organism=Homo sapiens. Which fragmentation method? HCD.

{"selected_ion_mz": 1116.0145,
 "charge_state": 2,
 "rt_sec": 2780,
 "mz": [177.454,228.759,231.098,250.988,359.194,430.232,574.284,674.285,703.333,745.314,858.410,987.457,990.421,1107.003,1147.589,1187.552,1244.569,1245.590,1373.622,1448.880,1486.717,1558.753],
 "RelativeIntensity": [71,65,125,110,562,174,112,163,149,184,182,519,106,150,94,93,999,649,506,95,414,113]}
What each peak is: 359.194 -> y3 +PDK, 430.232 -> y4 +A, 574.284 -> y6 +GS, 703.333 -> y7 +E, 1187.552 -> y12, 1373.622 -> y14 +EG, 1486.717 -> y15 +L, 674.285 -> b7, 745.314 -> b8 +A, 858.410 -> b9 +L, 987.457 -> b10 +E, 1244.569 -> b13 +GAE, 1107.003 -> p-H2O++
Assignment: AGDMGELALEGAEGQVEGSAPDK
P(correct): 90%
Formula: C91H147N25O38S | Error: +3.8 ppm | Cleavages seen: 10 of 22 | Protein: cAMP-dependent protein kinase inhibitor gamma (PKIG, Q9Y2B9) | Measured neutral mass: 2230.014 Da | Residues the ladder does not order: A1-L7, A12-E13, G14-V16, G18-S19, P21-K23